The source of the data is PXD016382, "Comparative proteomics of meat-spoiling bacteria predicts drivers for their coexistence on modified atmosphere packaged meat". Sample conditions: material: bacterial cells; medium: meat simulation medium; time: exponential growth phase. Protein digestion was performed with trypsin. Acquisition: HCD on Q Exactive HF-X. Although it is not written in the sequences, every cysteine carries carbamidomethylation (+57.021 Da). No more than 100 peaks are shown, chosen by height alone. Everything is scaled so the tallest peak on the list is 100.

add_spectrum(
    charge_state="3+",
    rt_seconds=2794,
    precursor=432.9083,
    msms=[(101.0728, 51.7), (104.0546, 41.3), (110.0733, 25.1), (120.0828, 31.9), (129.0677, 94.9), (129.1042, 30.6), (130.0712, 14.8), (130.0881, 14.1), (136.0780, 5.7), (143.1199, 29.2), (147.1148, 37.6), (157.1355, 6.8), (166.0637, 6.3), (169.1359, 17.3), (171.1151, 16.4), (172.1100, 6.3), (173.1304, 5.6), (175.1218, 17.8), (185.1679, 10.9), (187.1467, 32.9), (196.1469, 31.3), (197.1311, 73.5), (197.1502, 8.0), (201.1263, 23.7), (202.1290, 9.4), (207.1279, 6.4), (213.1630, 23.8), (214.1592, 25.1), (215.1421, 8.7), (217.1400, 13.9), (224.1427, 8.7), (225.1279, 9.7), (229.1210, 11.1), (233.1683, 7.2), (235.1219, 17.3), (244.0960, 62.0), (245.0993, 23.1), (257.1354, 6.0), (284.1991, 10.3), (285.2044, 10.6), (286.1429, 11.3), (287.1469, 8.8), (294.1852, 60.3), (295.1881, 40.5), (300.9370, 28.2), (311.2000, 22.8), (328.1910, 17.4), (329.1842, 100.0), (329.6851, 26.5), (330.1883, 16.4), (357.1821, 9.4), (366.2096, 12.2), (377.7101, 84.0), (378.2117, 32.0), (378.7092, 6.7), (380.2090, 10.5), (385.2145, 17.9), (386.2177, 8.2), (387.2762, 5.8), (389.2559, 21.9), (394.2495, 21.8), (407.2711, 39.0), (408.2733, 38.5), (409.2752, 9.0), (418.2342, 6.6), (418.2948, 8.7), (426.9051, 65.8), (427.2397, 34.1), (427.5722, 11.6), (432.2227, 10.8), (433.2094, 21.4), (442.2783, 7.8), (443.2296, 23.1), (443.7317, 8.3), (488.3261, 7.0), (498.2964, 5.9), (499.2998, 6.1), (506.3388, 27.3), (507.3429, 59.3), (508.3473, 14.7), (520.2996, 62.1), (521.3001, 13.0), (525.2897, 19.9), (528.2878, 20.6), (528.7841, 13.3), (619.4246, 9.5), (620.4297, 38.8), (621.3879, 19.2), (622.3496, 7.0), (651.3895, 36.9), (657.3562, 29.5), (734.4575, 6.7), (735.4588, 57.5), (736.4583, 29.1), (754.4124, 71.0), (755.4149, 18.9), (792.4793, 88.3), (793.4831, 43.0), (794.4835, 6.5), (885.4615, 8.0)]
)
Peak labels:
y1+ +R: 175.1218
y3+ +TI: 389.2559
y4+ +M: 520.2996
y5+ +H: 657.3562
y5++: 329.1842
y6+ +P: 754.4124
y6++: 377.7101
y7+ +M: 885.4615
y7++: 443.2296
y9++ +GL: 528.2878
b2-H2O+: 224.1427
b2-NH3+: 225.1279
b4-H2O+: 394.2495
b5-H2O+: 525.2897
b6-H2O+: 622.3496
b7-H2O++: 380.2090
a1+: 101.0728
a2+: 214.1592
precursor-H2O+++: 426.9051
internal-IGL: 284.1991
Imm-M: 104.0546
Imm-H: 110.0733
y5++ M+1: 329.6851
y5++ M+2: 330.1883
y6++ M+1: 378.2117
precursor-H2O+++ M+1: 427.2397
precursor-H2O+++ M+2: 427.5722
y7++ M+1: 443.7317
y4+ M+1: 521.3001
y6+ M+1: 755.4149
Sequence: QIGLMPHMTIR [99%]
Modifications: none; Explained intensity: 37%; Bonds covered: 7 of 10; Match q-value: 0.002; Specificity: one end was not made by the enzyme